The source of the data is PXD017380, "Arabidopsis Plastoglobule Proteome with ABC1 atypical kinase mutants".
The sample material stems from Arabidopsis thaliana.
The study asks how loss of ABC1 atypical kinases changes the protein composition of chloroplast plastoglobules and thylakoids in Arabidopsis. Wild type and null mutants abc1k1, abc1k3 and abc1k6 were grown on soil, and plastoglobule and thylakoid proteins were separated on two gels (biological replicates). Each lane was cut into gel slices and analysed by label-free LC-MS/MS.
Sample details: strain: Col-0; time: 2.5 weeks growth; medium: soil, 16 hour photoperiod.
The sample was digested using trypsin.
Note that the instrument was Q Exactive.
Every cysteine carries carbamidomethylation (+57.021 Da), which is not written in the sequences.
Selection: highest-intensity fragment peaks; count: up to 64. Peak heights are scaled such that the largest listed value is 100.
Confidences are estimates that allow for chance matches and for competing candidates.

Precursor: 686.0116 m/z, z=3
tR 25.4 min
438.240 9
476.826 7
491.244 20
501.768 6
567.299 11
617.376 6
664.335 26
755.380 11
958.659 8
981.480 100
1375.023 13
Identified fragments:
- 567.30: y5
- 755.38: y7
- 981.48: y9
- 491.24: y9++
- 438.24: b5
- 664.34: b7
Call: PPTAAPEPNTVPETSPTGHR - 90%
Mods: none; Formula: C88H138N26O31; Explained intensity: 81%; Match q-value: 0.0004; Observed mass: 2055.013 Da; Order not shown by the fragments: P1-A5, P6-E7, P8-V11, P12-E13, T14-S15, P16-R20